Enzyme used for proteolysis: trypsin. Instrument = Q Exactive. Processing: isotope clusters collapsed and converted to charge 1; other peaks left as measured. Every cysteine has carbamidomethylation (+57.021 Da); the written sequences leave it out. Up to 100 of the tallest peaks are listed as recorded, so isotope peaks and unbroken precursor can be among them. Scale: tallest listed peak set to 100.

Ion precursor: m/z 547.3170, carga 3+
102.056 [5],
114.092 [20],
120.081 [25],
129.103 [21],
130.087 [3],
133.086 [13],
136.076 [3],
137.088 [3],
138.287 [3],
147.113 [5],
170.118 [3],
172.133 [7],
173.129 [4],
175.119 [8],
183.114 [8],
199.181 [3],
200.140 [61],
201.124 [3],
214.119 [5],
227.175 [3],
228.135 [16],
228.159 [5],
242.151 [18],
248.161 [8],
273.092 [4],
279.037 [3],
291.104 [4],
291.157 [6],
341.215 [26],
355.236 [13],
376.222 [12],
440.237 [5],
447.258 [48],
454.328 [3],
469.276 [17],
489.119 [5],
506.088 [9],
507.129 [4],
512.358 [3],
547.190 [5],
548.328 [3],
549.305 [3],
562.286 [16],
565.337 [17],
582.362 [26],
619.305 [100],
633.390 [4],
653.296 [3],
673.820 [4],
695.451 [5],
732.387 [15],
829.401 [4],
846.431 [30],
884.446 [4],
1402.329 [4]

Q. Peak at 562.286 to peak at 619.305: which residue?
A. gap=57.019; residue=glycine (G); residue mass=57.021

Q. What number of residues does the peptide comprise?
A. Number of residues: 16.

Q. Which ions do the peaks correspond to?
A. 129.103 [y1-H2O], 130.087 [y1-NH3], 147.113 [y1], 199.181 [internal-LL-CO], 200.140 [a2], 214.119 [internal-VN], 227.175 [internal-LL], 228.135 [b2], 242.151 [internal-LQ], 248.161 [y2], 341.215 [b3], 355.236 [internal-LLQ], 376.222 [y4], 447.258 [y5], 469.276 [b4], 562.286 [y6], 565.337 [b5-NH3], 582.362 [b5], 619.305 [y7], 695.451 [b6], 732.387 [y8], 829.401 [y9-NH3], 846.431 [y9]

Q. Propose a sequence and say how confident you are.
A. NLLQLLVNIGDAGATK
Match confidence: high

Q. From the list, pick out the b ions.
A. b2, b3, b4, b5 and b6.

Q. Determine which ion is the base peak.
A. That peak, m/z 619.305, is y7: the last 7 residues (GDAGATK), charge 1+.